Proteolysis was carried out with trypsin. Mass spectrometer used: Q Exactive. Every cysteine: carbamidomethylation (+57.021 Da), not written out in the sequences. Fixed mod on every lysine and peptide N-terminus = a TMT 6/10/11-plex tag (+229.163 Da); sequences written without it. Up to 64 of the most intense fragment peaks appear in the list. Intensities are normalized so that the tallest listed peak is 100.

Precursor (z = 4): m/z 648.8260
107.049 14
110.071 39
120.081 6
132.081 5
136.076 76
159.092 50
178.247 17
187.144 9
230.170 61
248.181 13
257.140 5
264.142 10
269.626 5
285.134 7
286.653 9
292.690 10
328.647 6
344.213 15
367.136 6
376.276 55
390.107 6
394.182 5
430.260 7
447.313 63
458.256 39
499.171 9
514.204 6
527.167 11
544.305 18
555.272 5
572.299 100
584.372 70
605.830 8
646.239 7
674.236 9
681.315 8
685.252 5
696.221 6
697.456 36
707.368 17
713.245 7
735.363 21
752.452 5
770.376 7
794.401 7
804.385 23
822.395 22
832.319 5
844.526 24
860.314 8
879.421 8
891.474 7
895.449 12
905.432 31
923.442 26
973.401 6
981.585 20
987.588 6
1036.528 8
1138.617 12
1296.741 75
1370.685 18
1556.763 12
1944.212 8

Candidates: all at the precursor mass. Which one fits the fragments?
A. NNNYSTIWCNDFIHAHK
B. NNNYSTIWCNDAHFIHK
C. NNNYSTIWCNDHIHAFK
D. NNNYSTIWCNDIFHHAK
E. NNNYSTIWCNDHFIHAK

The answer is NNNYSTIWCNDHFIHAK, option E.

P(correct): 0.99
Fragment assignments:
- 110.07: Imm-H
- 120.08: Imm-F
- 136.08: Imm-Y
- 159.09: Imm-W
- 230.17: cleaved tag
- 257.14: internal HF-CO
- 285.13: internal HF
- 292.69: y3^2
- 344.21: b1
- 367.14: internal NDH
- 376.28: y1
- 390.11: internal CND
- 430.26: a2
- 447.31: y2
- 458.26: b2
- 514.20: internal NDHF
- 527.17: internal CNDH
- 544.31: a3
- 555.27: b3-NH3
- 572.30: b3
- 584.37: y3
- 605.83: y8^2
- 697.46: y4
- 707.37: a4
- 735.36: b4
- 770.38: y10-NH3^2
- 794.40: a5
- 804.39: b5-H2O
- 822.40: b5
- 844.53: y5
- 895.45: a6
- 905.43: b6-H2O
- 923.44: b6
- 981.59: y6
- 1036.53: b7
- 1370.69: y9
- 1556.76: y10